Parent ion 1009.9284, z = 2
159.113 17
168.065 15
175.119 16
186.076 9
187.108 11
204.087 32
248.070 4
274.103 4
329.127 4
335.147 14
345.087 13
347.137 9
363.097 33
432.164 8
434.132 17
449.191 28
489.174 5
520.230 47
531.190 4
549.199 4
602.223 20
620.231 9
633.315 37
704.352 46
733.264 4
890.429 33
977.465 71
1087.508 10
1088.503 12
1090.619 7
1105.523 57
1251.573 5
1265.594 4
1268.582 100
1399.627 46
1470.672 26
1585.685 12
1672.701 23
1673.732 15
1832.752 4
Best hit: SVC[Carbamidomethyl]SDAMYQSWALANC[Carbamidomethyl]R
ID confidence: 99%
Modifications: carbamidomethylation on C3 and carbamidomethylation on C16
Chemical formula: C83H127N25O28S3
Calculated mass: 2017.8445 Da
Bond coverage: 15 of 16
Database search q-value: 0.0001
Order not fixed by the main ion series: S1-V2
Identified fragments:
- 175.119: y1
- 335.147: y2
- 449.191: y3
- 520.230: y4
- 633.315: y5
- 704.352: y6
- 890.429: y7
- 977.465: y8
- 1105.523: y9
- 1268.582: y10
- 1399.627: y11
- 1470.672: y12
- 1585.685: y13
- 1672.701: y14
- 1832.752: y15
- 187.108: b2
- 347.137: b3
- 549.199: b5
- 620.231: b6
- 432.164: y3-NH3
- 1087.508: y9-H2O
- 1088.503: y9-NH3
- 1251.573: y10-NH3
- 329.127: b3-H2O
- 531.190: b5-H2O
- 602.223: b6-H2O
- 733.264: b7-H2O
- 159.113: a2
- 248.070: int. C[Carbamidomethyl]S
- 274.103: int. SDA
- 345.087: int. C[Carbamidomethyl]SD-H2O
- 363.097: int. C[Carbamidomethyl]SD
- 434.132: int. C[Carbamidomethyl]SDA

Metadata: Source species: Dreissena polymorpha. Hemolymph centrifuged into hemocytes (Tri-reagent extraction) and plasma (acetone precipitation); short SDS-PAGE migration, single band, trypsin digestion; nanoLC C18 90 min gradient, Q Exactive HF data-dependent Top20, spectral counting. Protein cleavage by trypsin. Measured on Q Exactive HF.